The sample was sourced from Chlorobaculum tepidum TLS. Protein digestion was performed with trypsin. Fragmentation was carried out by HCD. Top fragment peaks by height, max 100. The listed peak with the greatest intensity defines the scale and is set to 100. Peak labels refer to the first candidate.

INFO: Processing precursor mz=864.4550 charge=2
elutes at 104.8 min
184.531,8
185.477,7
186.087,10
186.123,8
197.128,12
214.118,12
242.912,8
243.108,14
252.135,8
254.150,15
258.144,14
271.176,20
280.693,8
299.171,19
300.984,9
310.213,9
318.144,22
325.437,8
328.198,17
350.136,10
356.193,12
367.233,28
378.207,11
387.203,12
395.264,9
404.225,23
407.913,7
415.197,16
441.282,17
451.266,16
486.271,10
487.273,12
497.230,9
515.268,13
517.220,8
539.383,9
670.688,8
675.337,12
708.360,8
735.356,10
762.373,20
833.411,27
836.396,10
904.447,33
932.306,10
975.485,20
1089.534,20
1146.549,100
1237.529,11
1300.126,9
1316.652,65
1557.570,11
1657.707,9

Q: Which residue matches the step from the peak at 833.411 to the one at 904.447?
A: Observed difference: 71.036. Matching residue: alanine (A). Residue mass: 71.037.

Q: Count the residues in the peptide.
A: It has 20 residues.

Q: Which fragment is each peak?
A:
y4: 404.225
y7: 675.337
y8: 762.373
y9: 833.411
y10: 904.447
y11: 975.485
y12: 1089.534
y13: 1146.549
y15: 1316.652
b4: 299.171
b6-H2O: 451.266
a4: 271.176
NA internal: 186.087
AAA internal: 214.118
GNA internal: 243.108
IGNA internal: 356.193

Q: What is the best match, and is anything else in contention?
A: IGAGLGIGNAAASAAEGTAR
Chance of being right: 99%

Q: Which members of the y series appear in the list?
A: y4, y7, y8, y9, y10, y11, y12, y13 and y15.

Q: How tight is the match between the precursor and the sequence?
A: m/z (calc) = 864.4554; error = -0.4 ppm.

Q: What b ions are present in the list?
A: b4.